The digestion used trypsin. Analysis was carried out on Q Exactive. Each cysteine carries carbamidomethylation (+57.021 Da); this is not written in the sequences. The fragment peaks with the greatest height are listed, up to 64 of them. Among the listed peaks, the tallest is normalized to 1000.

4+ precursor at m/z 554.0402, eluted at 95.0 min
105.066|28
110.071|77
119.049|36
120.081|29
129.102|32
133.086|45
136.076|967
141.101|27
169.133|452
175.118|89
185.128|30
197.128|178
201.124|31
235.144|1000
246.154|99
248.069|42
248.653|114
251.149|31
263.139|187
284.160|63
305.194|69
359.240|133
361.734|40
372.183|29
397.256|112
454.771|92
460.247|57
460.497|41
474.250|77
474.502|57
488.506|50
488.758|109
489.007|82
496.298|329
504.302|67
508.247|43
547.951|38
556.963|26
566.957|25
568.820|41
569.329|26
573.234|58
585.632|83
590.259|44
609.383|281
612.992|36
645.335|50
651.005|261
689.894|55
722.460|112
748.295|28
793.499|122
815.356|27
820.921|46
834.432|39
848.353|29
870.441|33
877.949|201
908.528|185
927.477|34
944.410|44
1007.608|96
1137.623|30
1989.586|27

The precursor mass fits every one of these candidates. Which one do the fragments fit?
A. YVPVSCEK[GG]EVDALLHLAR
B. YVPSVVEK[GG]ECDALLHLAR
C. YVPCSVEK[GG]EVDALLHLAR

A, that is, YVPVSCEK[GG]EVDALLHLAR. Looking at matched b and y ions, we get 23 for A, 17 for B and 20 for C.

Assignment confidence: 99%
Matched peaks: 235.144: a2 | 136.076: imm(Y) | 169.133: int VP-CO | 496.298: y4 | 609.383: y5 | 651.005: y16+++ | 877.949: y14++ | 263.139: b2 | 908.528: y8 | 197.128: int VP | 359.240: y3 | 793.499: y7 | 248.653: y4++ | 722.460: y6 | 397.256: y7++ | 488.758: y16++++ 13C | 246.154: y2 | 1007.608: y9 | 454.771: y8++ | 175.118: y1 | 585.632: y14+++ | 489.007: y16++++ 13C2 | 110.071: imm(H) | 305.194: y5++ | 504.302: y9++ | 284.160: int PVS | 573.234: int PVSCE | 689.894: y11++ | 488.506: y16++++ | 248.069: int SC | 568.820: y10++ | 361.734: y6++ | 834.432: y13++ | 927.477: y15++ | 251.149: int LH | 185.128: int AL